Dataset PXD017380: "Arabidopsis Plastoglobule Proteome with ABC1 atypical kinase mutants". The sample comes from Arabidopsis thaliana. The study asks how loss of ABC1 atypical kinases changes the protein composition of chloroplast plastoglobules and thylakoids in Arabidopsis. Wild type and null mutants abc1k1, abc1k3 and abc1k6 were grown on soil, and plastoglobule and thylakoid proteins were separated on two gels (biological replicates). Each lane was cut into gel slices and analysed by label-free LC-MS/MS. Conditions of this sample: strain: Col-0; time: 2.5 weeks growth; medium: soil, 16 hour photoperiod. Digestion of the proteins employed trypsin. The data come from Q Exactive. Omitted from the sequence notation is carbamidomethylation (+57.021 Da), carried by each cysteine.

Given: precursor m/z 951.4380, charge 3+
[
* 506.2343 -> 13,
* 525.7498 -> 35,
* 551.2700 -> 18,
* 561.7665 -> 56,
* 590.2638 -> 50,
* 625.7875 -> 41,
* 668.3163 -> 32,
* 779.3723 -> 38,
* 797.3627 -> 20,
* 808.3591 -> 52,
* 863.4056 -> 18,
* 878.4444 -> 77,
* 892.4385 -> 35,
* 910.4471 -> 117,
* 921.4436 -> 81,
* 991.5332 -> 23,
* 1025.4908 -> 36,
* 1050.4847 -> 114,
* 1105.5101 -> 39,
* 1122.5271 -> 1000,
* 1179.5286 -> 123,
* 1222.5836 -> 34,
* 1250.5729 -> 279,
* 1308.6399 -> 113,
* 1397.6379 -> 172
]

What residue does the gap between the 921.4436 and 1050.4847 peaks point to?
The gap comes to 129.0411. The residue that fits is glutamate (E), residue mass 129.0426.

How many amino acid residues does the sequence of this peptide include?
24 residues in total.

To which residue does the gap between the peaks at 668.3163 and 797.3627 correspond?
Measured gap 129.0464 versus residue mass 129.0426: a match to glutamate (E).

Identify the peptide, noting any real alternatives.
RFDSSTNLEEAFM(ox)SVPDLETMNFR - high, 99%

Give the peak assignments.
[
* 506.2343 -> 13 [b(4)],
* 525.7498 -> 35 [b(9)^2],
* 551.2700 -> 18 [unassigned],
* 561.7665 -> 56 [y(9)^2],
* 590.2638 -> 50 [b(10)^2],
* 625.7875 -> 41 [b(11)^2],
* 668.3163 -> 32 [y(5)],
* 779.3723 -> 38 [unassigned],
* 797.3627 -> 20 [y(6)],
* 808.3591 -> 52 [b(7)],
* 863.4056 -> 18 [unassigned],
* 878.4444 -> 77 [unassigned],
* 892.4385 -> 35 [y(7)-H2O],
* 910.4471 -> 117 [y(7)],
* 921.4436 -> 81 [b(8)],
* 991.5332 -> 23 [unassigned],
* 1025.4908 -> 36 [unassigned],
* 1050.4847 -> 114 [b(9)],
* 1105.5101 -> 39 [y(9)-NH3],
* 1122.5271 -> 1000 [y(9)],
* 1179.5286 -> 123 [b(10)],
* 1222.5836 -> 34 [unassigned],
* 1250.5729 -> 279 [b(11)],
* 1308.6399 -> 113 [y(11)],
* 1397.6379 -> 172 [b(12)]
]

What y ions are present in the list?
y5, y6, y7, y9 and y11.